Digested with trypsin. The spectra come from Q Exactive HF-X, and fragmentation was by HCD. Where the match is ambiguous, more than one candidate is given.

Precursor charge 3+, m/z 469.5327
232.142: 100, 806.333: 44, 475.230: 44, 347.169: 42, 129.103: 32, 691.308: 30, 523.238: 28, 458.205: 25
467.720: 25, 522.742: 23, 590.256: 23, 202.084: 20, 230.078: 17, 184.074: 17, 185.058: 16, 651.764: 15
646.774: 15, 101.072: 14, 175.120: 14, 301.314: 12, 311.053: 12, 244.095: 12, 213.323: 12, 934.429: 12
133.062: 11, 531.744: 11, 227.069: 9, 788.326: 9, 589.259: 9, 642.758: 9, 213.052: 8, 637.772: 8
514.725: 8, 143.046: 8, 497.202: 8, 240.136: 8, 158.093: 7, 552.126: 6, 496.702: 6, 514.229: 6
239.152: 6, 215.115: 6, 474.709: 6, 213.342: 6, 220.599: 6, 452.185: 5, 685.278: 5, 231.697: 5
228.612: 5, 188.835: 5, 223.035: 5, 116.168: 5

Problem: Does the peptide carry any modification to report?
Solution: No, there is none to report.

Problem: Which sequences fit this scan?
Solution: NDDQKDTDQDGR 99%

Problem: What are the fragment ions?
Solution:
Q immonium	101.072
y1-NH3	158.093
y1	175.120
a2	202.084
b2-NH3	213.052
y2-NH3	215.115
b2	230.078
y2	232.142
int DQ	244.095
y3	347.169
y4-NH3	458.205
y8++	467.720
y4	475.230
y9-H2O++	522.742
y9-NH3++	523.238
y9++	531.744
y10++	589.259
y5	590.256
y11-H2O++	637.772
y11++	646.774
y6	691.308
y7-H2O	788.326
y7	806.333
y8	934.429

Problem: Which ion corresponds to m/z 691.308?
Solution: m/z 691.308 is y6: the last 6 residues (TDQDGR), charge 1+.

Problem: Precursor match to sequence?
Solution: The theoretical m/z is 469.5308, which gives an error of +4.0 ppm.

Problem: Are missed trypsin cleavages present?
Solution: 1; cleavage was missed after K5.